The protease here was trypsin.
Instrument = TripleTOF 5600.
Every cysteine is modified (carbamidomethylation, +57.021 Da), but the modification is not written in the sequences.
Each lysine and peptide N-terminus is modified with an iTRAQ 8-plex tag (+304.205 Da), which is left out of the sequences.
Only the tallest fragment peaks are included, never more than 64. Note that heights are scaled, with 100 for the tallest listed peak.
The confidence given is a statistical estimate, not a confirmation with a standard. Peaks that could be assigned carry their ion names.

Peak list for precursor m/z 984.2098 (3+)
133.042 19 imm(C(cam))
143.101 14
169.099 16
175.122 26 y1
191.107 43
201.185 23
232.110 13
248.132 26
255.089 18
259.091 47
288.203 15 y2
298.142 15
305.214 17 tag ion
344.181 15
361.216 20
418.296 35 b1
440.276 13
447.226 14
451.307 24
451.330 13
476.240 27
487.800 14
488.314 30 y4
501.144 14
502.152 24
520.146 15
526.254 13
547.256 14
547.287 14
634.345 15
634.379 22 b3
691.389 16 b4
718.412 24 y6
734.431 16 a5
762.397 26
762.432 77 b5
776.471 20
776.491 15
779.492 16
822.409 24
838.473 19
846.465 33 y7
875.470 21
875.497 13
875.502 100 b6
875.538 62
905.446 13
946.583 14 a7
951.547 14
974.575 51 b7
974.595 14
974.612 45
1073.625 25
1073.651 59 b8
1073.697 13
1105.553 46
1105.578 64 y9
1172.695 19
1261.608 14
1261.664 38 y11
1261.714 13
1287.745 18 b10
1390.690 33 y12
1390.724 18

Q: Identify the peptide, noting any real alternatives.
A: {"ITDGALVVVDCIEGVCVQTETVLR": 0.99}